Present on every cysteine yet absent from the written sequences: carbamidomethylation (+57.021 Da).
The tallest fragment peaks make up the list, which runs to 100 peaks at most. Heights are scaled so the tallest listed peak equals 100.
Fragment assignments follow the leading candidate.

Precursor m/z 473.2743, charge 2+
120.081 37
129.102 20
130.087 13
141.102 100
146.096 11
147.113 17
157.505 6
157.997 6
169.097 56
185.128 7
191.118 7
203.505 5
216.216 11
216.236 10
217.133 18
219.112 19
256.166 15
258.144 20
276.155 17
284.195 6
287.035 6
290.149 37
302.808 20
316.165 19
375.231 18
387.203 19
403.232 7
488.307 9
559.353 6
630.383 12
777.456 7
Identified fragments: 120.081 -> imm F, 129.102 -> y1-18, 130.087 -> y1-17, 141.102 -> a2, 147.113 -> y1, 169.097 -> b2, 185.128 -> internal AL, 191.118 -> internal AF-28, 219.112 -> internal AF, 256.166 -> internal AAL, 258.144 -> y2-18, 276.155 -> y2, 284.195 -> internal ALV, 290.149 -> internal AFA, 316.165 -> b3, 387.203 -> b4, 403.232 -> internal FAAL, 488.307 -> y4, 630.383 -> y6, 777.456 -> y7
ID: [+26.0157]-AAFAALVEK [good]
Precursor mass error: +1.0 ppm | Intensity explained: 79% | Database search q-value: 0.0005 | Protein match: Large ribosomal subunit protein bL20 (rplT, B4ETK9) | Location: 104-112 | Measured neutral mass: 944.534 Da

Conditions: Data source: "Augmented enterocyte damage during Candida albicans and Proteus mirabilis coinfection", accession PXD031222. The study covers Candida albicans and Proteus mirabilis HI4320. Conditions of this sample: strain: HI4320; medium: KBM cell culture medium; treatment: none (unconditioned medium); time: 5 h. Enzyme used for proteolysis: trypsin. Acquisition was done on Q Exactive HF.